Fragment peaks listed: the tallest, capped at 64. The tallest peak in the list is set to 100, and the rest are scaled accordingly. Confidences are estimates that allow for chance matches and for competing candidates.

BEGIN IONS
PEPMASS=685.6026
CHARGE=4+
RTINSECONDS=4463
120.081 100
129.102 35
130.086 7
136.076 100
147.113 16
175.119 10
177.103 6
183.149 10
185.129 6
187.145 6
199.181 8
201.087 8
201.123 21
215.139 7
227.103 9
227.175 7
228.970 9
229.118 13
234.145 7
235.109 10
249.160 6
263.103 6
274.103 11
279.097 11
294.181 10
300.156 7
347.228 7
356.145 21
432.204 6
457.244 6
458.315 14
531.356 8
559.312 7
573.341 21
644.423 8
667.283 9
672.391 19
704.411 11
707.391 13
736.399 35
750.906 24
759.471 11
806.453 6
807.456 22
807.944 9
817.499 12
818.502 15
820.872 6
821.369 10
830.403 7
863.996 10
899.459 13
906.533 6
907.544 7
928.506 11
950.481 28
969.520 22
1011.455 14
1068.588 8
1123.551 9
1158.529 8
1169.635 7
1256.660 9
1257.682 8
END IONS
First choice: KVETTLYDLTGDFSTVYVHLYFK (confidence 0.99)
Modifications: none; Formula: C130H191N27O38; Monoisotopic mass: 2738.3843 Da; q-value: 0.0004
Assignments:
- 120.081: imm F
- 129.102: y1-H2O+
- 130.086: y1-NH3+
- 136.076: imm Y
- 147.113: y1+
- 187.145: TL-CO internal
- 201.123: TV internal
- 215.139: TL internal
- 229.118: VE internal
- 235.109: FS internal
- 263.103: DF internal
- 274.103: TGD internal
- 279.097: YD internal
- 294.181: y2+
- 457.244: y3+
- 559.312: b5+
- 672.391: b6+
- 707.391: y5+
- 806.453: y6+
- 830.403: y14-NH3++
- 950.481: b8+
- 969.520: y7+
- 1068.588: y8+
- 1169.635: y9+
- 1256.660: y10+
Looks chimeric with: FFHYSLTDFYYDLAVR (3+, m/z 686.33): y1+ 175.119, b3+ 432.204, y6+ 736.399, y7+ 899.459, b8+ 1011.455, b9+ 1158.529

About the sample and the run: Sample conditions: organism: Metallosphaera javensis and Candidatus Micrarchaeota ARM-1; material: whole cells; treatment: co-culture with symbiont ARM-1. Enzyme: trypsin. Acquisition: HCD on Orbitrap Exploris 480.